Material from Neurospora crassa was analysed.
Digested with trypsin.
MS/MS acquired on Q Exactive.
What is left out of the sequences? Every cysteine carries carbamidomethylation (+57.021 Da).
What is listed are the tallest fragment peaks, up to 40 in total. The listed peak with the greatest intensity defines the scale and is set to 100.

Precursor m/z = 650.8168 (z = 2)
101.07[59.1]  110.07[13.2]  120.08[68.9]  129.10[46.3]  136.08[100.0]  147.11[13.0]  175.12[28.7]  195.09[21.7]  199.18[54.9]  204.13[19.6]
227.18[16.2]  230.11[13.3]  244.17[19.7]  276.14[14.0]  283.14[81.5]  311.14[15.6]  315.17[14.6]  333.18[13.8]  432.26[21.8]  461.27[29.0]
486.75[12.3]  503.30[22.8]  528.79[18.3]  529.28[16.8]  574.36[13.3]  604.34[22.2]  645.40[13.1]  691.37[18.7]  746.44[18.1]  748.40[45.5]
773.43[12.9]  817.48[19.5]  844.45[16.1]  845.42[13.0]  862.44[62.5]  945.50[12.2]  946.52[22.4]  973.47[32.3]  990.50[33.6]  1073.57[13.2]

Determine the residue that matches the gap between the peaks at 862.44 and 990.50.
Gap 128.06: glutamine (Q), residue mass 128.06.

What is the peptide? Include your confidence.
YFQNGSTASGLR
Est. probability: 99%

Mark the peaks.
101.07 [imm. Q], 120.08 [imm. F], 136.08 [imm. Y], 175.12 [y1], 276.14 [int(FQ)], 283.14 [a2], 311.14 [b2], 432.26 [y4], 486.75 [y10-18(2+)], 503.30 [y5], 604.34 [y6], 691.37 [y7], 748.40 [y8], 845.42 [y9-17], 862.44 [y9], 973.47 [y10-17], 990.50 [y10]

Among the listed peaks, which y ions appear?
y1, y4, y5, y6, y7, y8, y9 and y10.

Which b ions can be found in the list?
b2.

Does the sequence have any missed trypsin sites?
No, none.